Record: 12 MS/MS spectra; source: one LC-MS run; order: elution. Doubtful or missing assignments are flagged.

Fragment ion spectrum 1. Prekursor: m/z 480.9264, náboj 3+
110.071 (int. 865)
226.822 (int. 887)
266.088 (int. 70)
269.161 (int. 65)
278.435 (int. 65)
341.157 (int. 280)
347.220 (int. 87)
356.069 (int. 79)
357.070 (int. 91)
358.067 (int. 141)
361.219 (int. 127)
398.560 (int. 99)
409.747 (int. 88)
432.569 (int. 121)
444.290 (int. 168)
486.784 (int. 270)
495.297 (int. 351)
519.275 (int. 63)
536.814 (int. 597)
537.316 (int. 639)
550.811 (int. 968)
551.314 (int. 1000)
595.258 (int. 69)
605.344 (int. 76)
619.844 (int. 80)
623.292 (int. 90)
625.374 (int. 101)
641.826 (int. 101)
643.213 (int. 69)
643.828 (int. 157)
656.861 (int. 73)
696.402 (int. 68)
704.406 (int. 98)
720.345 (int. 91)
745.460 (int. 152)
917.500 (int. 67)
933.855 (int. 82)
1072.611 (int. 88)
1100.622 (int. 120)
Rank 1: [TMTpro]-RPYPPGQHGQ
Conf.: toss-up
Alternatives: none
Interpreted peaks: b7++ M+1 = 551.314, b7++ = 550.811, immonium H = 110.071, y3 = 341.157, b6++ = 486.784, b3++ = 361.219, b7 = 1100.622, b3-NH3 = 704.406, y7 = 720.345, y6 = 623.292, b4++ = 409.747

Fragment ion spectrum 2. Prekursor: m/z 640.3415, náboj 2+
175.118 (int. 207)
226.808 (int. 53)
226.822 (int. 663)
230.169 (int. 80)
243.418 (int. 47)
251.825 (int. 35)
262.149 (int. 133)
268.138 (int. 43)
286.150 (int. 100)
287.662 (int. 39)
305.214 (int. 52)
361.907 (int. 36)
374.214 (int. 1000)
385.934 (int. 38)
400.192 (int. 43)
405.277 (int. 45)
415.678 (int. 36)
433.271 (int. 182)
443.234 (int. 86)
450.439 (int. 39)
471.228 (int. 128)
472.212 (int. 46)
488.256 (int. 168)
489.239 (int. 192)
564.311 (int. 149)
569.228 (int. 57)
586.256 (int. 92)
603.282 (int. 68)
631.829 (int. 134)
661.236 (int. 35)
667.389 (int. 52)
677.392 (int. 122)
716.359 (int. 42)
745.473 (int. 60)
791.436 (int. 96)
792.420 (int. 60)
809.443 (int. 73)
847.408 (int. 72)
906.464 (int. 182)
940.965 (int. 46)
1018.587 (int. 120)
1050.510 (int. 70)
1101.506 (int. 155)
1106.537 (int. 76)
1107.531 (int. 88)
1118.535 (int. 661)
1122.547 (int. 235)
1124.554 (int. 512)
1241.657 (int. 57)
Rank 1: [TMTpro]-QMLNN[Deamidated]AQR
Conf.: very likely
Alternatives: [TMTpro]-QMLN[Deamidated]NAQR (long shot)
Positional isomers that this scan does not fully resolve.
Molecular formula: C46[13C]7H91N15[15N]2O17S; Calculated monoisotopic mass: 1278.6675 Da
Interpreted peaks (best match): y3 = 374.214, y1 = 175.118, y4 = 489.239, b5 = 906.464, b1 = 433.271, b2 = 564.311, prec-NH3++ = 631.829, y4-H2O = 471.228, b3 = 677.392, y2-NH3 = 286.150, b4 = 791.436, y5-NH3 = 586.256, y7 = 847.408, y5 = 603.282, cleaved tag = 305.214, y4-NH3 = 472.212, a1 = 405.277, y6 = 716.359

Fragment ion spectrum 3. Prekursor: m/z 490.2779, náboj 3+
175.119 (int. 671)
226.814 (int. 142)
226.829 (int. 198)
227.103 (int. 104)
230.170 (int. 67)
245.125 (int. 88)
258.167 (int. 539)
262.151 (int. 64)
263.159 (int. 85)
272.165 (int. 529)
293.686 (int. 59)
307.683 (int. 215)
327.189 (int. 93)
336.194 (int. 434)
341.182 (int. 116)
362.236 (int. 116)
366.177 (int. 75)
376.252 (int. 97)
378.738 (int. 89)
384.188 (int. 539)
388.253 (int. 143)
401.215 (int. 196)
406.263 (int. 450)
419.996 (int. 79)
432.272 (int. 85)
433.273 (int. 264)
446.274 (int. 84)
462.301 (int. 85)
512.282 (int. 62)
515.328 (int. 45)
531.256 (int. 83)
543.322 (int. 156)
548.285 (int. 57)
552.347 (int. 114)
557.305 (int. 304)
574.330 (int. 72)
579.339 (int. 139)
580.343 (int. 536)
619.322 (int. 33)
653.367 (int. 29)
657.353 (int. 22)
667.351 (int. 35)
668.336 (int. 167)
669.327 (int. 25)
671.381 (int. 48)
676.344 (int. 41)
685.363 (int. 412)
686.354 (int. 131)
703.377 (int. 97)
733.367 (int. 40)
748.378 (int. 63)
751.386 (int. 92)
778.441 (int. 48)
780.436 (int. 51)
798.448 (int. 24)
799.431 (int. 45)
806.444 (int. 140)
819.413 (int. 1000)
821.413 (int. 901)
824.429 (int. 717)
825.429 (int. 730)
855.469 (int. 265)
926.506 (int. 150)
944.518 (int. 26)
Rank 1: [TMTpro]-THAGIE[Dehydrated]QAISR
Conf.: very likely
Alternatives: none
Molecular formula: C57[13C]7H106N18[15N]2O19; Calculated monoisotopic mass: 1467.8119 Da
Interpreted peaks: y1 = 175.119, b2++ = 272.165, b1 = 406.263, b4++ = 336.194, y6 = 685.363, y5-NH3 = 557.305, y8 = 855.469, b3++ = 307.683, y6-NH3 = 668.336, b2 = 543.322, y9 = 926.506, b4-H2O++ = 327.189, y2-NH3 = 245.125, b2-H2O++ = 263.159, y4 = 446.274, y5 = 574.330, y2 = 262.151, b7++ = 512.282, y7-H2O = 780.436, b4 = 671.381, a2 = 515.328, y6-H2O = 667.351, b4-H2O = 653.367, y7 = 798.448

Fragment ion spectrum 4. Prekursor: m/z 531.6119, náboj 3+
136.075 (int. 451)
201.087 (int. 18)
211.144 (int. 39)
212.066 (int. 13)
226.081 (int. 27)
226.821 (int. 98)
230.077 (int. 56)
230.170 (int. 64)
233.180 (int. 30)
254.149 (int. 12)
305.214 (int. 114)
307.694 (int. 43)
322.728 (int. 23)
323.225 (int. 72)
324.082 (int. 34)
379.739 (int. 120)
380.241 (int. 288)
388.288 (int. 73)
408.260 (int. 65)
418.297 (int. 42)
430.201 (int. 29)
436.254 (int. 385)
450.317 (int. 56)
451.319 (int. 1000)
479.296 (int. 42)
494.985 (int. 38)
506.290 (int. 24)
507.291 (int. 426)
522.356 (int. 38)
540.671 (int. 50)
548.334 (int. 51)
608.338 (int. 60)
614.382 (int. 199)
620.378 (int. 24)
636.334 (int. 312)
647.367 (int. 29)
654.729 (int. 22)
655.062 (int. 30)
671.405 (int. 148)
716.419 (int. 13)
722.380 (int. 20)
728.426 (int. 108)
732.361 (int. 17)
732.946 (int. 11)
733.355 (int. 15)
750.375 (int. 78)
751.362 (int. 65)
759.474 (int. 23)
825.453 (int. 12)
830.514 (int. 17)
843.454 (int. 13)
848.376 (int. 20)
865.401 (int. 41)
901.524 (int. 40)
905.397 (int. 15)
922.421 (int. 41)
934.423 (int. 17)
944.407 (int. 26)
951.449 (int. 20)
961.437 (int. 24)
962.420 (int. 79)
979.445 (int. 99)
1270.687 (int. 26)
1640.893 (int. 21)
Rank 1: [TMTpro]-MAENN[Deamidated]GGYK[TMTpro]
Conf.: very likely
Alternatives: none
Molecular formula: C56[13C]14H111N13[15N]4O22S; Calculated monoisotopic mass: 1591.8161 Da
Interpreted peaks: y1 = 451.319, immonium Y = 136.075, b2 = 507.291, b1 = 436.254, b3 = 636.334, y2 = 614.382, y3 = 671.405, cleaved tag = 305.214, y4 = 728.426, b7 = 979.445, b7-NH3 = 962.420, b4 = 750.375, a1 = 408.260, a3 = 608.338, internal-NN[Deamidated] = 230.077, y2++ = 307.694, a2 = 479.296, b5 = 865.401, b6 = 922.421, b7-H2O = 961.437, a7 = 951.449, a4 = 722.380, b5-NH3 = 848.376, internal-AE = 201.087, b4-H2O = 732.361, b6-NH3 = 905.397, b4-NH3 = 733.355, y5 = 843.454

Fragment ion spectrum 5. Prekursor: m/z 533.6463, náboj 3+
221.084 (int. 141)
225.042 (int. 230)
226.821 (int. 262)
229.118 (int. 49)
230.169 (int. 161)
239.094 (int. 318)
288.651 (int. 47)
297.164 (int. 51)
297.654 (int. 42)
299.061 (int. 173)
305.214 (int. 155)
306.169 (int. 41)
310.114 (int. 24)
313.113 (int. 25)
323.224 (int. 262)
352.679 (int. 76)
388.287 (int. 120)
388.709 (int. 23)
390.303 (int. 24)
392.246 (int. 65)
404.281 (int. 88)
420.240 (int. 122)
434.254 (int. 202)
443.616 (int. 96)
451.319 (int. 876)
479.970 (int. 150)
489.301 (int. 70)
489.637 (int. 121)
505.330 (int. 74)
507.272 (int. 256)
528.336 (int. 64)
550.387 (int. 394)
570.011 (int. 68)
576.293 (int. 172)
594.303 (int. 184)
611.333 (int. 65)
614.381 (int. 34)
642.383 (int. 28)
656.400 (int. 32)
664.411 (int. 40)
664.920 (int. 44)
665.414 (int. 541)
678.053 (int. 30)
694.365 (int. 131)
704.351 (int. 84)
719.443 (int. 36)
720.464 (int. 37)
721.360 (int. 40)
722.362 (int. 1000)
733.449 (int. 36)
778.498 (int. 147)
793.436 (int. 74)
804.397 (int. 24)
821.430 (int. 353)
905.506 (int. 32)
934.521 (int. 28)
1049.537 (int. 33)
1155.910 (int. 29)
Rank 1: [TMTpro]-SN[Deamidated]SQVIDVK[TMTpro]
Conf.: near certain
Alternatives: none
Molecular formula: C57[13C]14H121N13[15N]4O23; Calculated monoisotopic mass: 1597.9172 Da
Interpreted peaks: b4 = 722.362, y1 = 451.319, y3 = 665.414, y2 = 550.387, b5 = 821.430, b2 = 507.272, b3 = 594.303, b3-H2O = 576.293, cleaved tag = 305.214, y4 = 778.498, a4 = 694.365, b4-H2O = 704.351, a5 = 793.436, b1 = 392.246, internal-ID = 229.118, b7 = 1049.537, b6 = 934.521, b5-NH3 = 804.397

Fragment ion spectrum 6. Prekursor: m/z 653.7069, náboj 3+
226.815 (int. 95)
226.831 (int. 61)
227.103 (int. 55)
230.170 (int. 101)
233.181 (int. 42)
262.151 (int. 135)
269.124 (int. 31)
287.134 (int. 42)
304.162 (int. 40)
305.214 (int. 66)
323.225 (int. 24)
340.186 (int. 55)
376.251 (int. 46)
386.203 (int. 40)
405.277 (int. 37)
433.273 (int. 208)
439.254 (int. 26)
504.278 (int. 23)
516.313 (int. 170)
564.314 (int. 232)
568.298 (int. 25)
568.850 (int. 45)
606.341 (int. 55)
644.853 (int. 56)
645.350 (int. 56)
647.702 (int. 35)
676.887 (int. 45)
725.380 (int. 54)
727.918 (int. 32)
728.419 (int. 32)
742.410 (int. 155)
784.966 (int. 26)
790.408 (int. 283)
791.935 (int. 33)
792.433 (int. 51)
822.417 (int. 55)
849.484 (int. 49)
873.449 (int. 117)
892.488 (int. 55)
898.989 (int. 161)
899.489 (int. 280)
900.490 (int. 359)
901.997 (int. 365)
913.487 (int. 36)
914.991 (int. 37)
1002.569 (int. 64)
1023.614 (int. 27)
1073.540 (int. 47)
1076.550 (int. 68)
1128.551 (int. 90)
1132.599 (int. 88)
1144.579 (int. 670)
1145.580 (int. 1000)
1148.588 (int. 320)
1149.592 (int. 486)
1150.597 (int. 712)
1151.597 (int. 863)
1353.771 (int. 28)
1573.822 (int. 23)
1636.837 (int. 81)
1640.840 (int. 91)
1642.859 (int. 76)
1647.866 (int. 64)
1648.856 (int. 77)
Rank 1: [TMTpro]-ATESEISK[TMTpro]LESR selected as M+1
Conf.: likely
Alternatives: none
Interpreted peaks: y2 = 262.151, cleaved tag = 305.214, b3 = 606.341, b5 = 822.417, b11++ = 892.488, y11++ M+1 = 792.433, b1 = 376.251, y9++ = 676.887, y7++ = 568.850, prec-NH3+++ = 647.702, y11++ = 791.935, b8++ M+1 = 728.419, b8++ = 727.918, y6 = 1023.614, y4 = 504.278

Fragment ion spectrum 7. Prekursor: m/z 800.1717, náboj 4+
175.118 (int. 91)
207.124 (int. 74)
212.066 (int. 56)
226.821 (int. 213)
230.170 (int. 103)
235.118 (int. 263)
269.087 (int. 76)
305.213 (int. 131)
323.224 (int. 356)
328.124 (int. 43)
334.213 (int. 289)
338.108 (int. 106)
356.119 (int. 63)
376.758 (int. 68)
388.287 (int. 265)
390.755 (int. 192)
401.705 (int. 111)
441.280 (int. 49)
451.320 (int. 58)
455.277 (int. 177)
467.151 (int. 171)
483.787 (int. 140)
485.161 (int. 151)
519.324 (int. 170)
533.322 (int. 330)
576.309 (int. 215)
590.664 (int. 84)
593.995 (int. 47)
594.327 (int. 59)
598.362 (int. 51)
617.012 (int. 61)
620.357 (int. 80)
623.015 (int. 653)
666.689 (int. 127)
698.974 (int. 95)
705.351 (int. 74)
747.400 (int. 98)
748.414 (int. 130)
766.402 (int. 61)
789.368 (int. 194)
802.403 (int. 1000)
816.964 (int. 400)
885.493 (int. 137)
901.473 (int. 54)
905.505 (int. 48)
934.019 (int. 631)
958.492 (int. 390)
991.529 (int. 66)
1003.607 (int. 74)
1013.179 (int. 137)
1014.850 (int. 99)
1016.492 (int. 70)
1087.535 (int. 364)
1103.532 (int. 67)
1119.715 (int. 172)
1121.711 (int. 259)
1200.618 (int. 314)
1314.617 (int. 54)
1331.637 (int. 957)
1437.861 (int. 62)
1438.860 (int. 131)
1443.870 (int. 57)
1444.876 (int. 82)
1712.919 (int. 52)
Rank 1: [TMTpro]-N[Ammonia-loss]NGSEVQSLDPHK[TMTpro]IEGVPESNISR
Conf.: long shot
Alternatives: [TMTpro]-NN[Ammonia-loss]GSEVQSLDPHK[TMTpro]IEGVPESNISR (long shot)
Positional isomers that this scan does not fully resolve.
Interpreted peaks (best match): y7 = 802.403, b10 = 1331.637, y14+++ = 623.015, y14++ = 934.019, y12++ = 816.964, y9 = 958.492, y10 = 1087.535, y11 = 1200.618, internal-PH = 235.118, y5 = 576.309, b5 = 789.368, y13++ = 885.493, cleaved tag = 305.213, b13+++ = 666.689, y7++ = 401.705, b15+++ = 747.400, y1 = 175.118, y13+++ = 590.664, y6 = 705.351, internal-PH-CO = 207.124, b7 = 1016.492, b8 = 1103.532, y15++ = 991.529, b16+++ = 766.402, y8 = 901.473, b10-NH3 = 1314.617

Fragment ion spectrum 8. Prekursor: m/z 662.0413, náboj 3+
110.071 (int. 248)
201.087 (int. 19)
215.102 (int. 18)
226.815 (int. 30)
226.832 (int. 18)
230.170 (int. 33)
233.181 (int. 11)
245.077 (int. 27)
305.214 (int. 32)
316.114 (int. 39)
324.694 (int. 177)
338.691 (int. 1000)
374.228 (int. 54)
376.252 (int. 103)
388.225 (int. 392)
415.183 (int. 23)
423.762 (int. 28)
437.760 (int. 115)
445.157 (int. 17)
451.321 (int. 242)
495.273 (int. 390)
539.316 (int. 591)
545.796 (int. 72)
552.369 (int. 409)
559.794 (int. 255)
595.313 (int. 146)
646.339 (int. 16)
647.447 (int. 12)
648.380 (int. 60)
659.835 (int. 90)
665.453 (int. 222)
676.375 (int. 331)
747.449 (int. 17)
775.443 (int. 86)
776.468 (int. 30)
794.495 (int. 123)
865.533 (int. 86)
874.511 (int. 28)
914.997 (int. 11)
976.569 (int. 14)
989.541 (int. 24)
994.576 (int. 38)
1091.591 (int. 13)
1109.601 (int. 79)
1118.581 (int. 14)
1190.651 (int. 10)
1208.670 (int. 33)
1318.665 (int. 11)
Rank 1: [TMTpro]-AYHVVDEAELTK[TMTpro] selected as M+1
Conf.: near certain
Alternatives: none
Molecular formula: C77[13C]14H145N17[15N]4O27; Calculated monoisotopic mass: 1982.0970 Da
Interpreted peaks: b3++ = 338.691, b2 = 539.316, y2 = 552.369, b4++ = 388.225, b6++ = 495.273, b3 = 676.375, b7++ = 559.794, immonium H = 110.071, y1 = 451.321, y3 = 665.453, b8++ = 595.313, y4 = 794.495, b5++ = 437.760, b1 = 376.252, b9++ = 659.835, b4 = 775.443, y5 = 865.533, y7 = 1109.601, a3 = 648.380, internal-DEA = 316.114, y6 = 994.576, y8 = 1208.670, cleaved tag = 305.214, b5 = 874.511, internal-DE = 245.077, b6 = 989.541, internal-VDEA = 415.183, internal-EA = 201.087, internal-VD = 215.102, a4 = 747.449, internal-DEAE = 445.157, y6-H2O = 976.569, b7 = 1118.581, y7-H2O = 1091.591, y3-H2O = 647.447, b9 = 1318.665, y8-H2O = 1190.651

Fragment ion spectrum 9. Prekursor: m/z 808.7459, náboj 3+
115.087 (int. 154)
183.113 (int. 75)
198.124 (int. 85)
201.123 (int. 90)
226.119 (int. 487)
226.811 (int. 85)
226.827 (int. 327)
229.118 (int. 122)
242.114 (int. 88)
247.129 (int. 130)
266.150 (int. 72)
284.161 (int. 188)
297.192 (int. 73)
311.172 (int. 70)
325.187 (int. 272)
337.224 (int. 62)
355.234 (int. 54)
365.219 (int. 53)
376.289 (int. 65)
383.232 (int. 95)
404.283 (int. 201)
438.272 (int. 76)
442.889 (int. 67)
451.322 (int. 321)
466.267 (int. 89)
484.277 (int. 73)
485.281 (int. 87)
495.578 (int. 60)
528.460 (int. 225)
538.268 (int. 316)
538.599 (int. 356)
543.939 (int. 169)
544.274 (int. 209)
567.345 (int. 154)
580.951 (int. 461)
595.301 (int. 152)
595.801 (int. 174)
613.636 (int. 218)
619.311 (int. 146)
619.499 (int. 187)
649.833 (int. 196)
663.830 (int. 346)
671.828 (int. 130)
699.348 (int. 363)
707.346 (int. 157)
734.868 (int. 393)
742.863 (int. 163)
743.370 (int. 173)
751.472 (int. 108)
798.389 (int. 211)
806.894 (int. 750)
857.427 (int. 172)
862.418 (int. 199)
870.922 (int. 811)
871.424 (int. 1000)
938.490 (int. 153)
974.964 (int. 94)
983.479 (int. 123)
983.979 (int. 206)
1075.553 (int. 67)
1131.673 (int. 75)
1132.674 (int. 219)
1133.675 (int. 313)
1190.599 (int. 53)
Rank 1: [TMTpro]-VYAGNEHNH[Oxidation]AAQQPQVLDI
Conf.: likely
Alternatives: none
Interpreted peaks: b13++ M+1 = 871.424, b13++ = 870.922, b12++ = 806.894, y13-H2O++ = 734.868, internal-PQV = 325.187, b15++ M+1 = 983.979, b1 = 404.283, b8++ M+1 = 595.801, b11++ M+1 = 743.370, b11++ = 742.863, b10++ = 707.346, b2 = 567.345, b6 = 938.490, b8++ = 595.301, y2 = 247.129, b9++ = 671.828, b15++ = 983.479, y2-H2O = 229.118, b15-NH3++ = 974.964, internal-PQVL = 438.272, b7 = 1075.553, a1 = 376.289

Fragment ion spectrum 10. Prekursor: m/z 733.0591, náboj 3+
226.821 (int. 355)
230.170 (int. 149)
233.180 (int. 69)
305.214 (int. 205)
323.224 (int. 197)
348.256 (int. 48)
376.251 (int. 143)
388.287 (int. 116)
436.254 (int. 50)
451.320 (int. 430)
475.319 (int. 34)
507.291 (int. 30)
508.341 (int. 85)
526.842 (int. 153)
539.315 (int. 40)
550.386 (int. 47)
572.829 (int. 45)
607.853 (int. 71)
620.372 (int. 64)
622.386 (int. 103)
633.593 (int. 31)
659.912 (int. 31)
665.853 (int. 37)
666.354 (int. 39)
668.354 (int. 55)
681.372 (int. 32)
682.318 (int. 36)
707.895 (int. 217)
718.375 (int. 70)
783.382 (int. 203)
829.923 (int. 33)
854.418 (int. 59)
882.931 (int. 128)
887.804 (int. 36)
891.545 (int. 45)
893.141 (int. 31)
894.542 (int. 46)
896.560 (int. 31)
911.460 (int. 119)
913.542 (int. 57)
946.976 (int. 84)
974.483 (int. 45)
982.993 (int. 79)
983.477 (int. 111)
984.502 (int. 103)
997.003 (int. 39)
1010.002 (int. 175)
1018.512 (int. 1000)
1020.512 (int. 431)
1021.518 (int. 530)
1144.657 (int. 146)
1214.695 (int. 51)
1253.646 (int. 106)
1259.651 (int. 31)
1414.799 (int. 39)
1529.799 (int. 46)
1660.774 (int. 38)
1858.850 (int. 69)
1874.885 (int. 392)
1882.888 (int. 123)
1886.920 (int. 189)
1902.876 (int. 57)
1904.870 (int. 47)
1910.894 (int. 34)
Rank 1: unknown

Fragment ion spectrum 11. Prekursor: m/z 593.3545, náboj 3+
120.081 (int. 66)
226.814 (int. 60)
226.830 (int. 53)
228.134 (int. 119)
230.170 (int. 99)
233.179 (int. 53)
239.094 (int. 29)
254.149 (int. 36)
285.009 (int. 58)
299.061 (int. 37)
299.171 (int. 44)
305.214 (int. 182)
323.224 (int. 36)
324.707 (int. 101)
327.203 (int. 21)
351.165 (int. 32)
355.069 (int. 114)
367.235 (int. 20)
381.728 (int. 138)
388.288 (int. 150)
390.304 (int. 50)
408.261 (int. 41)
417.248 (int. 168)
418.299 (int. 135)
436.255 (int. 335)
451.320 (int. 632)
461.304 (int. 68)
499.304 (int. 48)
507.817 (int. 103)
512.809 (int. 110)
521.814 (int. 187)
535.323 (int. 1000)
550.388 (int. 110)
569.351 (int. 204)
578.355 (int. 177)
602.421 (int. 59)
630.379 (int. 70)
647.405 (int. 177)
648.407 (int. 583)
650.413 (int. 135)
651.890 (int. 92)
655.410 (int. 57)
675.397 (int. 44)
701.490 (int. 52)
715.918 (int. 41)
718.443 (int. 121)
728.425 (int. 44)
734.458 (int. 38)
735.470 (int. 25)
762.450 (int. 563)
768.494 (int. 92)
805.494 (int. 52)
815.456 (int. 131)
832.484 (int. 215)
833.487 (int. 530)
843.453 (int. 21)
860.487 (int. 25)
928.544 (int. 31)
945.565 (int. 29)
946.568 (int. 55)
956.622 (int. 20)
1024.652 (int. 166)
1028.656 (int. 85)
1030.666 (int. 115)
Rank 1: [TMTpro]-MVINALNAN[Ammonia-loss]VK[TMTpro]
Conf.: likely
Alternatives: none
Interpreted peaks: b2 = 535.323, y1 = 451.320, b3 = 648.407, b4 = 762.450, b5 = 833.487, b1 = 436.255, y5 = 832.484, cleaved tag = 305.214, y3 = 647.405, y5-NH3 = 815.456, y4 = 718.443, internal-IN = 228.134, y2 = 550.388, y3-NH3 = 630.379, b6 = 946.568, a5 = 805.494, internal-INA = 299.171, a1 = 408.261, a4 = 734.458, y6 = 945.565, internal-VIN = 327.203

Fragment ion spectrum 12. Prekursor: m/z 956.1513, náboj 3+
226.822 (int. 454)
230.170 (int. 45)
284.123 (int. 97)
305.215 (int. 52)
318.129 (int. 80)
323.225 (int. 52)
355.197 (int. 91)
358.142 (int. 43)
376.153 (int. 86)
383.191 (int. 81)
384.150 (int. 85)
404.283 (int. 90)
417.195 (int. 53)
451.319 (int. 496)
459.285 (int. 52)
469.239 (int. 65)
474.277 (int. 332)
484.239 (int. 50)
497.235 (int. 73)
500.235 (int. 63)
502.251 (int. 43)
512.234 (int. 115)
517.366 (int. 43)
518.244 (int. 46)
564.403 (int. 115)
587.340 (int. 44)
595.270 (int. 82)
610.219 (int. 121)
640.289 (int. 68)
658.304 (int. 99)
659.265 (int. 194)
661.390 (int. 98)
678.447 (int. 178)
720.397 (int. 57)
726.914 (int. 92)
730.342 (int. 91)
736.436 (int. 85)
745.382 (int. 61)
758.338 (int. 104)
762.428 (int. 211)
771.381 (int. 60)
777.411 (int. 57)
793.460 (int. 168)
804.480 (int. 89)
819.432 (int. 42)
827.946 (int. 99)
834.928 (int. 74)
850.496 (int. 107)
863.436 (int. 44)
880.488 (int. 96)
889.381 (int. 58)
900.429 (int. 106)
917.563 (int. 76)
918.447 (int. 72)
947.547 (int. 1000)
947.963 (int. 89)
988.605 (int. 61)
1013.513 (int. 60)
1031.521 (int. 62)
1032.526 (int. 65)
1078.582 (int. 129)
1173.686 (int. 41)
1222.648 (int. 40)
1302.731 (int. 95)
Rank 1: TTDVTGTIELPEGVEM[Oxidation]VMPGDNIK[TMTpro]
Conf.: very likely
Alternatives: none
Molecular formula: C116[13C]7H205N27[15N]2O44S2; Calculated monoisotopic mass: 2865.4312 Da
Interpreted peaks: y6 = 947.547, y1 = 451.319, y6++ = 474.277, internal-PEGVEM[Oxidation] = 659.265, y3 = 678.447, y7 = 1078.582, y2 = 564.403, internal-PEGVE = 512.234, y5 = 850.496, b9-H2O = 900.429, b7-H2O = 658.304, internal-PEG = 284.123, internal-VEM[Oxidation] = 376.153, internal-PGDN = 384.150, internal-PEGV = 383.191, b3 = 318.129, internal-PGDNI = 497.235, b9 = 918.447, b10 M+1 = 1032.526, b5-H2O = 500.235, b10 = 1031.521, b8-H2O = 771.381, b10-H2O = 1013.513, b4 = 417.195, cleaved tag = 305.215, b5 = 518.244, internal-VEM[Oxidation]-H2O = 358.142

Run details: Proteins were cut into peptides with trypsin. The instrument in this experiment was Orbitrap Fusion Lumos.